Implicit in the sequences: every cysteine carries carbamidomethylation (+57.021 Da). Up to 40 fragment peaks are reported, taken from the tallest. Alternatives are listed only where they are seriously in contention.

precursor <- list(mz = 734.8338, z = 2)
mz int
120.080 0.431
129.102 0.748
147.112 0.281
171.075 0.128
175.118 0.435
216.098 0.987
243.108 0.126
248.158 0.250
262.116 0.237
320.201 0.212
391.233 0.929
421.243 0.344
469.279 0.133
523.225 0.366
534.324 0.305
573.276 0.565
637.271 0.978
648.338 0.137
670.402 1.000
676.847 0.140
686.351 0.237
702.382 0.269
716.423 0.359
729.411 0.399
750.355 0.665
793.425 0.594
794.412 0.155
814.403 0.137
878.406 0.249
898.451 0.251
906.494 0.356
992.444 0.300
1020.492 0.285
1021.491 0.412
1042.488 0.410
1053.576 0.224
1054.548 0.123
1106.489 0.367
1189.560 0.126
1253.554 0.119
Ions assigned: 175.118 [y1] | 523.225 [y4] | 637.271 [y5] | 750.355 [y6] | 878.406 [y7] | 992.444 [y8] | 1106.489 [y9] | 1253.554 [y10] | 216.098 [b2] | 686.351 [y6-CH4SO] | 1042.488 [y9-CH4SO] | 1189.560 [y10-CH4SO] | 120.080 [imm(F)]
Suggested sequence: TNFNNQINSNM[+15.9949]R - 0.99
Modified residues: oxidation on M11
Chemical formula: C58H93N21O22S
Precursor mass error: +0.4 ppm
Bonds covered: 8 of 11
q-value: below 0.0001
Neutral mass: 1467.653 Da

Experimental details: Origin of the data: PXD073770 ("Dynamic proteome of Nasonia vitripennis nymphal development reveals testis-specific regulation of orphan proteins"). This sample is of Nasonia vitripennis origin. Proteolysis was carried out with trypsin. Spectra from Q Exactive HF.